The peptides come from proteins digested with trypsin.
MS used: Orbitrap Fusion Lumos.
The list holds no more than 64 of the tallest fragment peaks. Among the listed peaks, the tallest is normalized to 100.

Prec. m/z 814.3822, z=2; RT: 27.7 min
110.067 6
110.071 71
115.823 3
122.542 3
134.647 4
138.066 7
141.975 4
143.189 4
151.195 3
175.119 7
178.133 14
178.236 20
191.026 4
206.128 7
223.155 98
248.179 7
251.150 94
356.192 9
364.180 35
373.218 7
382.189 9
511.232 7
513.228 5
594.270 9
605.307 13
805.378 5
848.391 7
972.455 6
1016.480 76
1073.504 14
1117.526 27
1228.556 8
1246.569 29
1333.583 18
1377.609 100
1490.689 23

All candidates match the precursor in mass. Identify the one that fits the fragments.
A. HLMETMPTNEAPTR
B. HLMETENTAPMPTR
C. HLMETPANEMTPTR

C, HLMETPANEMTPTR.

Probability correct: 0.99
Annotated peaks:
mz,ion
175.119,y1+
373.218,y3+
605.307,y5+
848.391,y7+
1016.480,y9+
1117.526,y10+
1246.569,y11+
1377.609,y12+
1490.689,y13+
251.150,b2+
382.189,b3+
511.232,b4+
356.192,y3-NH3+
1228.556,y11-H2O+
364.180,b3-H2O+
594.270,b5-H2O+
223.155,a2+
805.378,p-H2O++
110.071,immonium H